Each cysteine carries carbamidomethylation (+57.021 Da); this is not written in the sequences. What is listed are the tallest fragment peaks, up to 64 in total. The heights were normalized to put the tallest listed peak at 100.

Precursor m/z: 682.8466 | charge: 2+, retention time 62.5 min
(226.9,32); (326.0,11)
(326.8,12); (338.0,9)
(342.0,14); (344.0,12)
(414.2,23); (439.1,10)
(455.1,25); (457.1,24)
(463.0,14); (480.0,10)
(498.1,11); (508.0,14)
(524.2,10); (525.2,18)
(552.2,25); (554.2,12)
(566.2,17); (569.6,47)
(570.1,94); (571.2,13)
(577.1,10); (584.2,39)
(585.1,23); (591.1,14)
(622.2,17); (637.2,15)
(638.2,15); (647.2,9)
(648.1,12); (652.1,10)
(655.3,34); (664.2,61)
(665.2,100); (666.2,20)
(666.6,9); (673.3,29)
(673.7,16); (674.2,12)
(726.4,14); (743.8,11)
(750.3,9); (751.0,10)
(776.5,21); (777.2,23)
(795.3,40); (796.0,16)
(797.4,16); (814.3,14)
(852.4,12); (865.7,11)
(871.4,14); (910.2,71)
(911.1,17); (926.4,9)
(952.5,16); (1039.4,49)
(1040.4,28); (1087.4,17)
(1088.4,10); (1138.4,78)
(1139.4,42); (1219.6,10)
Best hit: LIVEDIPSCYR
Probability: 0.99
PTMs: only the fixed ones
Formula: C60H97N15O19S
Error: -1.4 ppm
Intensity explained: 51%
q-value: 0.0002
Order not shown by the fragments: I6-P7, Y10-R11
Peaks accounted for:
(226.9,32) (b2); (326.0,11) (b3)
(326.8,12) (unknown); (338.0,9) (y2)
(342.0,14) (unknown); (344.0,12) (unknown)
(414.2,23) (unknown); (439.1,10) (unknown)
(455.1,25) (b4); (457.1,24) (unknown)
(463.0,14) (unknown); (480.0,10) (y3-18)
(498.1,11) (y3); (508.0,14) (unknown)
(524.2,10) (unknown); (525.2,18) (unknown)
(552.2,25) (b5-18); (554.2,12) (unknown)
(566.2,17) (unknown); (569.6,47) (y9^2)
(570.1,94) (b5); (571.2,13) (b5 M+1)
(577.1,10) (unknown); (584.2,39) (unknown)
(585.1,23) (y4); (591.1,14) (unknown)
(622.2,17) (unknown); (637.2,15) (unknown)
(638.2,15) (unknown); (647.2,9) (unknown)
(648.1,12) (unknown); (652.1,10) (unknown)
(655.3,34) (unknown); (664.2,61) (unknown)
(665.2,100) (b6-18 or y5-17); (666.2,20) (unknown)
(666.6,9) (unknown); (673.3,29) (unknown)
(673.7,16) (p-18^2); (674.2,12) (unknown)
(726.4,14) (unknown); (743.8,11) (unknown)
(750.3,9) (unknown); (751.0,10) (unknown)
(776.5,21) (unknown); (777.2,23) (unknown)
(795.3,40) (y6); (796.0,16) (unknown)
(797.4,16) (unknown); (814.3,14) (unknown)
(852.4,12) (unknown); (865.7,11) (unknown)
(871.4,14) (unknown); (910.2,71) (y7)
(911.1,17) (y7 M+1); (926.4,9) (unknown)
(952.5,16) (unknown); (1039.4,49) (y8)
(1040.4,28) (y8 M+1); (1087.4,17) (unknown)
(1088.4,10) (unknown); (1138.4,78) (y9)
(1139.4,42) (y9 M+1); (1219.6,10) (unknown)

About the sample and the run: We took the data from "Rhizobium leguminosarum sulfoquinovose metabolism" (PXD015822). organism=Rhizobium cf. leguminosarum. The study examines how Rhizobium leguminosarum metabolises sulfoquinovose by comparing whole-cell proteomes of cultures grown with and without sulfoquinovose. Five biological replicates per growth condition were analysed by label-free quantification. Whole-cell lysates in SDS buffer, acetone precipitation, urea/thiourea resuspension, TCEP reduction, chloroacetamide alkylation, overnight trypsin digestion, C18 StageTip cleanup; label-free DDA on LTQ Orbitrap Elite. The sample: material: whole cell lysate; treatment: sulfoquinovose. Proteins were digested with trypsin. Spectra were recorded on LTQ Orbitrap Elite using CID fragmentation. Fragment tolerance: 0.5 m/z.